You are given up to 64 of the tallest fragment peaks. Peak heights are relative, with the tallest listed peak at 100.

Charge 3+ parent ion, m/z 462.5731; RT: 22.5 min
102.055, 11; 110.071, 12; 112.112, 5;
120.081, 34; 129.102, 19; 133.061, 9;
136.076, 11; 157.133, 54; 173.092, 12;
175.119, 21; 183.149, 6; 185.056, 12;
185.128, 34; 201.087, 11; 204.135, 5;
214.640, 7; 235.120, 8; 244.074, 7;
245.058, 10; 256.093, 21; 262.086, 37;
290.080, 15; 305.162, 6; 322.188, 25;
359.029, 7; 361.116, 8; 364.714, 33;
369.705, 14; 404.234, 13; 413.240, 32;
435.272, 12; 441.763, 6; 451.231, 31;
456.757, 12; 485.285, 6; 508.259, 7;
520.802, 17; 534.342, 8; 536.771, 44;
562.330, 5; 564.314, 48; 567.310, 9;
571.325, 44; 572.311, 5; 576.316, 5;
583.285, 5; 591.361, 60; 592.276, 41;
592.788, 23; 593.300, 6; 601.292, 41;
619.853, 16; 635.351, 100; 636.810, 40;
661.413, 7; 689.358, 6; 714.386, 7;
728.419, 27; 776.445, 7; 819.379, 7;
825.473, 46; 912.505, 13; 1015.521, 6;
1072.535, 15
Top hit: LAEGCSPHGVIFR
Probability: 0.99
Chemical formula: C61H96N18O17S | Precursor mass error: +3.8 ppm | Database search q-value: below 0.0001 | From protein: Phosphoenolpyruvate-protein phosphotransferase (Amuc_1756, B2UML8) | Taxon: Akkermansia muciniphila
Identified fragments: immonium E = 102.055 | immonium H = 110.071 | immonium F = 120.081 | a2 = 157.133 | internal AE-CO = 173.092 | y1 = 175.119 | b2 = 185.128 | internal AE = 201.087 | internal PH = 235.120 | internal EGC = 290.080 | y2-NH3 = 305.162 | y2 = 322.188 | internal AEGC = 361.116 | y6++ = 364.714 | y7++ = 413.240 | y3 = 435.272 | y8++ = 456.757 | y9++ = 508.259 | y4 = 534.342 | y10++ = 536.771 | y5 = 591.361 | y11++ = 601.292 | y12++ = 636.810 | y6 = 728.419 | y7 = 825.473 | y8 = 912.505 | y9 = 1015.521 | y10 = 1072.535

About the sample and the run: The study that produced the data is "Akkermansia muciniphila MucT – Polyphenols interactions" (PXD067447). Taxonomy: Akkermansia muciniphila ATCC BAA-835. Experimental condition: strain: MucT (ATCC BAA-835); material: cells; medium: basal medium; treatment: vehicle control; time: 12 h. The peptides come from proteins digested with trypsin. The fragmentation method was HCD, and the measurements were made on Orbitrap Exploris 480.